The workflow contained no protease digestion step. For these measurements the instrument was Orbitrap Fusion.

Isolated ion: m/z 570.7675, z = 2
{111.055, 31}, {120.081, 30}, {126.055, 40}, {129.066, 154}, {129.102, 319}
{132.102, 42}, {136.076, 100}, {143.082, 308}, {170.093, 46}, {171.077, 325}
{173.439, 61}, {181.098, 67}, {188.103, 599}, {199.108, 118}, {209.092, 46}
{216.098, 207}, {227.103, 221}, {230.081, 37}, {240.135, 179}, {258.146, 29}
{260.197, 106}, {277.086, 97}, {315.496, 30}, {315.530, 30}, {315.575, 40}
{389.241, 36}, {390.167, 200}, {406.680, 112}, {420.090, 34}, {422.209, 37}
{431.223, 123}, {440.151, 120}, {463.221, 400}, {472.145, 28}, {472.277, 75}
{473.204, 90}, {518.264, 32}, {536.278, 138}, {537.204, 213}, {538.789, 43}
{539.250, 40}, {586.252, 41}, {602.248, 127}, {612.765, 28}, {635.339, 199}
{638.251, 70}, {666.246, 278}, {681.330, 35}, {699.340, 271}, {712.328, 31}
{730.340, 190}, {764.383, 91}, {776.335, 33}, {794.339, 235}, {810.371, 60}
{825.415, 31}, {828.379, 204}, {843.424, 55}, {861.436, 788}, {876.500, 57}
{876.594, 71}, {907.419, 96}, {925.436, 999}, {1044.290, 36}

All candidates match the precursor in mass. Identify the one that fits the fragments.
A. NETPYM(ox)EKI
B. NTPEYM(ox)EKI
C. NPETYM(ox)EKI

Option B. Totals of matched b and y ions: 5 for A, 9 for B and 5 for C.

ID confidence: 0.99
Fragment matches:
132.102,y1
136.076,Y immonium
188.103,a2
216.098,b2
260.197,y2
389.241,y3
390.167,int. PEY
431.223,y7-CH4SO 2+
440.151,int. EYM(ox)
463.221,y7 2+
472.277,y4-CH4SO
518.264,y4-H2O
536.278,y4
537.204,int. PEYM(ox)
635.339,y5-CH4SO
666.246,int. PEYM(ox)E
681.330,y5-H2O
699.340,y5
764.383,y6-CH4SO
794.339,int. PEYM(ox)EK
810.371,y6-H2O
828.379,y6
861.436,y7-CH4SO
907.419,y7-H2O
925.436,y7